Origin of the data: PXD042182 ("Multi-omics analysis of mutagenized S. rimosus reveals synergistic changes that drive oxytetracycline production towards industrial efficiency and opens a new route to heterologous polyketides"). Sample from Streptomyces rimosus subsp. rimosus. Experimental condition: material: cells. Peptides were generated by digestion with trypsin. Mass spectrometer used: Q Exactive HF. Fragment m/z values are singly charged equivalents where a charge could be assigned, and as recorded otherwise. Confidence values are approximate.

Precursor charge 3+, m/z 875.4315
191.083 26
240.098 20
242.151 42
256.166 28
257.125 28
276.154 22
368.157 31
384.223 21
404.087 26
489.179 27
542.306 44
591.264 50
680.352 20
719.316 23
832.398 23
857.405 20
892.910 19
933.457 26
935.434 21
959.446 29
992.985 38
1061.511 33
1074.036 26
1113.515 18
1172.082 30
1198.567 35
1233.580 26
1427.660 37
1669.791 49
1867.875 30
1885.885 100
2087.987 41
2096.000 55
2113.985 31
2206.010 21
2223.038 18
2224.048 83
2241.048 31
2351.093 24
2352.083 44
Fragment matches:
276.154 y2
591.264 y5
719.316 y6
832.398 y7
933.457 y8
1061.511 y9
1198.567 y10
1427.660 y12
1669.791 y14
892.910 y15++
1885.885 y16
992.985 y17++
2241.048 y19
256.166 b3
384.223 b4
1867.875 y16-H2O
2096.000 y18-NH3
2223.038 y19-H2O
2224.048 y19-NH3
2351.093 y20-H2O
2352.083 y20-NH3
242.151 int. LQ
257.125 int. QQ
Call: AALQQQVTDLETQHQTLQGEEEK
Confidence in the match: 99%
Calculated monoisotopic mass: 2623.2726 Da
Matched intensity: 65%
Bond coverage: 14 of 22
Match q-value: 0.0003
From protein: PspA/IM30 family protein (SRIMR7_30185, A0ABY3ZD84)
Location: 92-114
Species: Streptomyces rimosus
Measured neutral mass: 2623.273 Da
Residues whose order the peaks leave open: A1-L3, L10-E11, T12-Q13, G19-E21, E22-K23